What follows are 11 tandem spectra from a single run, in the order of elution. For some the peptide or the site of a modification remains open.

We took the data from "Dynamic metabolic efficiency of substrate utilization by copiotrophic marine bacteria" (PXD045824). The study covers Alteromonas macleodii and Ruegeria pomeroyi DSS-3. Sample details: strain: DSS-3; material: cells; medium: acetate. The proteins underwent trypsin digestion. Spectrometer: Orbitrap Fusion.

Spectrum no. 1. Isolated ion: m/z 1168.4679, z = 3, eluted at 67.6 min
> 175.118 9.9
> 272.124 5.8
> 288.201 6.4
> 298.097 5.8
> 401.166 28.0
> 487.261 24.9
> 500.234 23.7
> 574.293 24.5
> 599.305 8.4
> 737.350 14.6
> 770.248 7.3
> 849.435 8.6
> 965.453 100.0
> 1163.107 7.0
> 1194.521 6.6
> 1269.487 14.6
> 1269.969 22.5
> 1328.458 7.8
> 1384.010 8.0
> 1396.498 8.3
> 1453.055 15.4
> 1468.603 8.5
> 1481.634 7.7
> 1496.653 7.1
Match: VGDEVVIHC[+57.0215]NQDDGDDEHC[+57.0215]N[+0.9840]GGDPMYSPSQR
Estimated confidence: low, 60%
Other contenders: VGDEVVIHC[+57.0215]N[+0.9840]QDDGDDEHC[+57.0215]NGGDPMYSPSQR (very low, 15%); another sequence or form (very low, 25%)
Too few site-determining ions to place the modification firmly.
Observed mass: 3502.382 Da
Labelled peaks, taking the likeliest candidate:
mz,ion
175.12,y_1
272.12,b_3
298.10,internal HC[+57.0215]
401.17,b_4
487.26,y_4
500.23,b_5
574.29,y_5
599.31,b_6
737.35,y_6
849.44,b_8
965.45,y_8
1194.52,y_11
1269.97,b_23++
1384.01,b_25++
1396.50,y_24++
1453.06,y_25++
1481.63,b_13

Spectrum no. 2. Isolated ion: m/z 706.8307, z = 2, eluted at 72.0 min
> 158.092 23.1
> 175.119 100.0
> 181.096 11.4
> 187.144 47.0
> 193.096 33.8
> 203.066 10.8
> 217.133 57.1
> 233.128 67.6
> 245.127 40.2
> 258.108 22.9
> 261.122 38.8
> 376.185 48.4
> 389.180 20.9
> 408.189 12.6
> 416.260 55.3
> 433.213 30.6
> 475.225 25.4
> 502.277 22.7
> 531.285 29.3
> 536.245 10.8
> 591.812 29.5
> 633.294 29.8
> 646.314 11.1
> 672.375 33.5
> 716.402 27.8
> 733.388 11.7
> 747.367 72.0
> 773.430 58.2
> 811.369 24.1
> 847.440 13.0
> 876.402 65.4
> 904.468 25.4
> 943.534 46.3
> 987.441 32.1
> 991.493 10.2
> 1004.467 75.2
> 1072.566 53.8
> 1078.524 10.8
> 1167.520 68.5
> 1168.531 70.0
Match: FPYQETDDQLR as its M+1 isotope
Estimated confidence: high, 99%
Other contenders: nothing close
Bonds covered: 8 of 10 | Organism: Ruegeria pomeroyi | Observed mass: 1411.647 Da (M+1 peak) | Order taken from the database: F1-P2, Q9-L10
Labelled peaks:
mz,ion
158.09,y_1-NH3
175.12,y_1
217.13,a_2
233.13,internal PY-CO
245.13,b_2
258.11,internal QE
261.12,internal PY
389.18,internal PYQ
408.19,b_3
416.26,y_3
531.29,y_4
536.25,b_4
646.31,y_5
747.37,y_6
876.40,y_7
987.44,y_8-NH3
1004.47,y_8
1167.52,y_9
1168.53,y_9 isotope

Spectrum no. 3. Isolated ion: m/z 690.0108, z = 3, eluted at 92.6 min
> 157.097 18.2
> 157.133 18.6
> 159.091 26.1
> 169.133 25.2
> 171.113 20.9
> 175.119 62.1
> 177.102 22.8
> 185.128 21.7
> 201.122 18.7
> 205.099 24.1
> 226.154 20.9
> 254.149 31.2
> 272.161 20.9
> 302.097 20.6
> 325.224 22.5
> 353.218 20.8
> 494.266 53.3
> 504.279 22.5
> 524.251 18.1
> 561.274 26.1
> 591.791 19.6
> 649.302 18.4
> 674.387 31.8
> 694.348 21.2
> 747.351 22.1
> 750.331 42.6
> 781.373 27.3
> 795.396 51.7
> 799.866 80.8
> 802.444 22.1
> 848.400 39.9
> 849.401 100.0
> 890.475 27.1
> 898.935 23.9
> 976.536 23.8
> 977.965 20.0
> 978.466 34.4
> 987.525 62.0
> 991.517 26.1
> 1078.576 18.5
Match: IGTVVVSDDGETAQGILSER with a sodium ion in place of a proton (+21.982 Da) (unlocalised)
Estimated confidence: fairly high, 90%
Other contenders: nothing close
Organism: Ruegeria pomeroyi | Observed mass: 2067.011 Da
Labelled peaks:
mz,ion
171.11,b_2
175.12,y_1
201.12,internal TV
254.15,b_3-H2O
272.16,b_3
353.22,b_4-H2O
504.28,y_4
591.79,y_11++
649.30,y_12++
674.39,y_6
750.33,y_14++
799.87,y_15++
802.44,y_7
849.40,y_16++
898.94,y_17++
977.97,y_19++
978.47,y_19++ isotope

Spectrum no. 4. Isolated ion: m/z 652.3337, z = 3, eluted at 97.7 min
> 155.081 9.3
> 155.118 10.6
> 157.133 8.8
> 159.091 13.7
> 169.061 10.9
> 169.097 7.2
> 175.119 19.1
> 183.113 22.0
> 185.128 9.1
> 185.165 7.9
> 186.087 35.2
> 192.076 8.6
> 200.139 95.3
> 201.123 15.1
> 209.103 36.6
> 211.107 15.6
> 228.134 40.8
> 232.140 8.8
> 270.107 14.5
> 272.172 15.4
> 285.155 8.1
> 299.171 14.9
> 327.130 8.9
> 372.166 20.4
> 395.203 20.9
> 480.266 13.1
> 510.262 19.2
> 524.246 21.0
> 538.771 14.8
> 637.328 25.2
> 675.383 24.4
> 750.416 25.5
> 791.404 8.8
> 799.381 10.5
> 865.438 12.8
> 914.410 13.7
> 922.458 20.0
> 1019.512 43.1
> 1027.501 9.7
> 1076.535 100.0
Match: AHYPAATTLLDGFDHAPR as its M+2 isotope
Estimated confidence: fairly high, 90%
Other contenders: nothing close
Bonds covered: 8 of 17 | Organism: Ruegeria pomeroyi | Observed mass: 1953.979 Da (M+2 peak) | Order taken from the database: A1-H2, P4-L9, G12-D14, H15-A16
Labelled peaks:
mz,ion
175.12,y_1
209.10,b_2
272.17,y_2
372.17,b_3
480.27,y_4
791.40,y_15++
799.38,y_7
914.41,y_8
1027.50,y_9

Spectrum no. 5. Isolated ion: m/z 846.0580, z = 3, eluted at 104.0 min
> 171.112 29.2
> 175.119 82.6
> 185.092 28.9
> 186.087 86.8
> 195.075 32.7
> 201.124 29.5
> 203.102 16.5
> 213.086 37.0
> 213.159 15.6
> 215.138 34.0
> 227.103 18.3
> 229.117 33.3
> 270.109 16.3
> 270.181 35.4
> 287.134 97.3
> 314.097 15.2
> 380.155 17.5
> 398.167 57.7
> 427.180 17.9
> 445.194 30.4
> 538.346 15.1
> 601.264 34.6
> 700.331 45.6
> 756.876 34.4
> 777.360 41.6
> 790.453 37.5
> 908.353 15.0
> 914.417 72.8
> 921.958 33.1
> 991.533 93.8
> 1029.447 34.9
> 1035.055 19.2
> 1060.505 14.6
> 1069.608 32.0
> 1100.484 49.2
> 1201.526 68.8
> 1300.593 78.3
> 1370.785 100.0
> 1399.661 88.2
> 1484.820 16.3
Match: ETGQYDDTLIVVTADHGEMLGDR as its M+1 isotope
Estimated confidence: fairly high, 90%
Other contenders: nothing close
Bonds covered: 10 of 22 | Organism: Ruegeria pomeroyi | Observed mass: 2535.152 Da (M+1 peak) | Order taken from the database: E1-Q4, Y5-L9, G17-D22
Labelled peaks:
mz,ion
171.11,internal LG
175.12,y_1
186.09,internal GQ
201.12,internal VT
203.10,a_2
213.09,b_2-H2O
213.16,internal IV
215.14,internal TL
270.11,b_3-H2O
287.13,internal TGQ
398.17,b_4-H2O
445.19,internal DDTL
601.26,y_11++
700.33,y_13++
756.88,y_14++
777.36,y_7
914.42,y_8
1029.45,y_9
1060.51,y_19++
1100.48,y_10
1201.53,y_11
1300.59,y_12
1399.66,y_13

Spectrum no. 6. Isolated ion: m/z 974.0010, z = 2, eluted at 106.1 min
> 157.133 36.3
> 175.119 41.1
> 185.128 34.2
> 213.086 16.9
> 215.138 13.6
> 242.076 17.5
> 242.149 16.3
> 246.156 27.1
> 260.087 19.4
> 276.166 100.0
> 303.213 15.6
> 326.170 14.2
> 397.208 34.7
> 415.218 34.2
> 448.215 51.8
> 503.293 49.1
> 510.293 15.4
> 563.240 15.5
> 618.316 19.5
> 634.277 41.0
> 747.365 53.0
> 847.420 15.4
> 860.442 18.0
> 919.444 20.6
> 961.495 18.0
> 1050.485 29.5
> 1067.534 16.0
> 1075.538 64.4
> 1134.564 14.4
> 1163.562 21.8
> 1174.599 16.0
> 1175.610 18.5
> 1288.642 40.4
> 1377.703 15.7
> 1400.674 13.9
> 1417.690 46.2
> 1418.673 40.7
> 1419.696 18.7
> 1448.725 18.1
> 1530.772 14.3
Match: AIETLENVNTILADGDTR as its M+2 isotope
Estimated confidence: high, 99%
Other contenders: nothing close
Bonds covered: 14 of 17 | Organism: Ruegeria pomeroyi | Observed mass: 1945.987 Da (M+2 peak) | Order taken from the database: A1-I2, E3-T4, G15-D16
Labelled peaks:
mz,ion
157.13,a_2
175.12,y_1
185.13,b_2
215.14,internal TL
276.17,y_2
397.21,b_4-H2O
415.22,b_4
448.22,y_4
510.29,b_5-H2O
563.24,y_5
634.28,y_6
747.37,y_7
860.44,y_8
961.50,y_9
1067.53,b_10-H2O
1075.54,y_10
1174.60,y_11
1175.61,y_11 isotope
1288.64,y_12
1400.67,y_13-NH3
1417.69,y_13
1530.77,y_14

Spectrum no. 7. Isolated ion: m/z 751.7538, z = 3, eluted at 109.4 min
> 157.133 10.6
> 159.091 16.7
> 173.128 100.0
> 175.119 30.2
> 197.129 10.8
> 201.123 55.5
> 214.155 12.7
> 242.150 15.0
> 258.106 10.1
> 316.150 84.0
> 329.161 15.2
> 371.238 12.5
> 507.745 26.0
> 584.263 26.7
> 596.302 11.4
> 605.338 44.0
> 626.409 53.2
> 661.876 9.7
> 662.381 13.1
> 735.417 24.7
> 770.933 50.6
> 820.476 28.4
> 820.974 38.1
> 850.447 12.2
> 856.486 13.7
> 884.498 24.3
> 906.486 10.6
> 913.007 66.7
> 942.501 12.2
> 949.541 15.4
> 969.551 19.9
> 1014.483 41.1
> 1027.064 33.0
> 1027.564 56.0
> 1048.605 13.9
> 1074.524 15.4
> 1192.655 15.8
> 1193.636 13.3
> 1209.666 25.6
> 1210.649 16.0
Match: TVDLGGAVAFLPGSQVDVRPVR
Estimated confidence: fairly high, 90%
Other contenders: nothing close
Bonds covered: 11 of 21 | Organism: Ruegeria pomeroyi | Observed mass: 2252.240 Da | Order taken from the database: T1-V2, G6-V8, P12-D17, V18-R19, P20-V21
Labelled peaks:
mz,ion
173.13,a_2
175.12,y_1
197.13,internal PV
201.12,b_2
242.15,internal AVA
316.15,b_3
371.24,y_3
584.26,internal PGSQVD
596.30,b_7-H2O
605.34,y_11++
626.41,y_5
661.88,y_12++
662.38,y_12++ isotope
735.42,y_13++
770.93,y_14++
884.50,y_17++
913.01,y_18++
969.55,y_19++
1027.06,y_20++
1027.56,y_20++ isotope
1209.67,y_11

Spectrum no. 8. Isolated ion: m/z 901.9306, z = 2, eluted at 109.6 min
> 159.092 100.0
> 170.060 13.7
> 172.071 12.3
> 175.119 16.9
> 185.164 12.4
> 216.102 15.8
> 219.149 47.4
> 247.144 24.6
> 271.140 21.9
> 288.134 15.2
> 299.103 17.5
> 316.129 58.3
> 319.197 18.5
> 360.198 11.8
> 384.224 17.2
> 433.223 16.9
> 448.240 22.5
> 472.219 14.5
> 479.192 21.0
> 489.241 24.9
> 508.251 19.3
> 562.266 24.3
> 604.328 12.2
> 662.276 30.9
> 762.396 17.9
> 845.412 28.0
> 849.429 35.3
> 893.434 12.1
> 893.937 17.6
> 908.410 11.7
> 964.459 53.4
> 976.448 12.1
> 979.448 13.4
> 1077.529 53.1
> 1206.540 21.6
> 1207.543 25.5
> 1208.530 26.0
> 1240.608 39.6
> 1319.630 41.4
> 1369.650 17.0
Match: FVWEYLDSGTGVEATK as its M+1 isotope
Estimated confidence: fairly high, 90%
Other contenders: nothing close
Bonds covered: 10 of 15 | Organism: Ruegeria pomeroyi | Observed mass: 1801.847 Da (M+1 peak) | Order taken from the database: F1-V2, G9-T10, G11-V12, A14-K16
Labelled peaks:
mz,ion
159.09,imm. W
219.15,a_2
247.14,b_2
288.13,internal WE-CO
316.13,internal WE
319.20,y_3
433.22,b_3
448.24,y_4
479.19,internal WEY
562.27,b_4
604.33,y_6
762.40,y_8
849.43,y_9
964.46,y_10
1077.53,y_11
1240.61,y_12
1369.65,y_13

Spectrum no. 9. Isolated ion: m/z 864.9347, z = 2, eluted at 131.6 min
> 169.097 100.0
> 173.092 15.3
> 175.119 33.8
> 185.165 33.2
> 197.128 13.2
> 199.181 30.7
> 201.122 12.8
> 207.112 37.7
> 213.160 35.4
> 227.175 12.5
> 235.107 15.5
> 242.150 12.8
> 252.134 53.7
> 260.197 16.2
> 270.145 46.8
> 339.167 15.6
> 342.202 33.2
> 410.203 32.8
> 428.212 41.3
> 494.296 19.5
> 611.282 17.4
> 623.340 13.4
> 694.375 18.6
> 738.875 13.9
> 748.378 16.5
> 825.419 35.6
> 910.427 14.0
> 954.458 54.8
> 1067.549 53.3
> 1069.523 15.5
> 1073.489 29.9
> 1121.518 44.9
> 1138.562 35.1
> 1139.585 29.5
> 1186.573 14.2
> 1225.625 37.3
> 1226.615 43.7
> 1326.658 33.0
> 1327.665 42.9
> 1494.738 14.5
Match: YAPATSAIEMAEAYLK
Estimated confidence: fairly high, 90%
Other contenders: nothing close
Bonds covered: 9 of 15 | Organism: Ruegeria pomeroyi | Observed mass: 1727.855 Da | Order taken from the database: Y1-A2, P3-A4, T5-A7, A13-Y14, L15-K16
Labelled peaks:
mz,ion
207.11,a_2
235.11,b_2
252.13,internal PAT-H2O
260.20,y_2
270.15,internal PAT
428.21,internal PATSA
494.30,y_4
623.34,y_5
694.38,y_6
738.88,y_14-H2O++
825.42,y_7
954.46,y_8
1067.55,y_9
1326.66,y_12
1327.67,y_12 isotope
1494.74,y_14

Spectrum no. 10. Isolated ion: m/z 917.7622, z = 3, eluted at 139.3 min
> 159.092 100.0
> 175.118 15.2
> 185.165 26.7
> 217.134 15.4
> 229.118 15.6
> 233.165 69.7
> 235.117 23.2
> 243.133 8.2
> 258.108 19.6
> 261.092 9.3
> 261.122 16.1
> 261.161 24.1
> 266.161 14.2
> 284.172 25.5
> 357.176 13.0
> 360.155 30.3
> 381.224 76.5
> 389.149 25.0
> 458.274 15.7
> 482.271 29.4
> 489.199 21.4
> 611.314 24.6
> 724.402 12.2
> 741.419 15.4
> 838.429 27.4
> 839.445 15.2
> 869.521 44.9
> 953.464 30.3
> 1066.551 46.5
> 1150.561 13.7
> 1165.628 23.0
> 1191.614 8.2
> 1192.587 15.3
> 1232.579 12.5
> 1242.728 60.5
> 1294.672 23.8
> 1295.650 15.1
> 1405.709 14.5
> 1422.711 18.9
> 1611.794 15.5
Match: IFWTESFNDGMQEVLDNIETPHK as its M+1 isotope
Estimated confidence: fairly high, 85%
Other contenders: IFWTEAFNDGM[+15.9949]QEVLDNIETPHK as its M+1 isotope (very low, 5%); IFWTESFN[+0.9840]DGMQEVLDNIETPHK (very low, 5%)
Bonds covered: 12 of 22 | Organism: Ruegeria pomeroyi | Observed mass: 2750.265 Da (M+1 peak) | Order taken from the database: I1-F2, W3-M11, H22-K23
Labelled peaks, taking the likeliest candidate:
mz,ion
159.09,imm. W
229.12,internal EV
233.17,a_2
235.12,internal PH
243.13,internal IE
258.11,internal QE
261.16,b_2
266.16,y_2-H2O
284.17,y_2
357.18,internal QEV
381.22,y_3
389.15,internal MQE
482.27,y_4
611.31,y_5
724.40,y_6
838.43,y_7
953.46,y_8
1066.55,y_9
1165.63,y_10
1294.67,y_11
1405.71,y_12-NH3
1422.71,y_12

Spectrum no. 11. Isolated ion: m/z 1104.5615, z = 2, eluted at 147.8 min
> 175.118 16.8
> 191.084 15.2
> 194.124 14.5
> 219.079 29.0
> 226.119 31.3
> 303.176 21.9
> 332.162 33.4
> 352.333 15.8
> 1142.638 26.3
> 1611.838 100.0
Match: SMIYTPQMIIQGVEDVVGAR as its M+1 isotope
Estimated confidence: fairly high, 90%
Other contenders: nothing close
Bonds covered: 5 of 19 | Organism: Ruegeria pomeroyi | Observed mass: 2207.108 Da (M+1 peak) | Order taken from the database: S1-M2, Y4-T5, P6-V17, G18-A19
Labelled peaks:
mz,ion
175.12,y_1
191.08,a_2
219.08,b_2
226.12,internal PQ
303.18,y_3
332.16,b_3
1611.84,y_15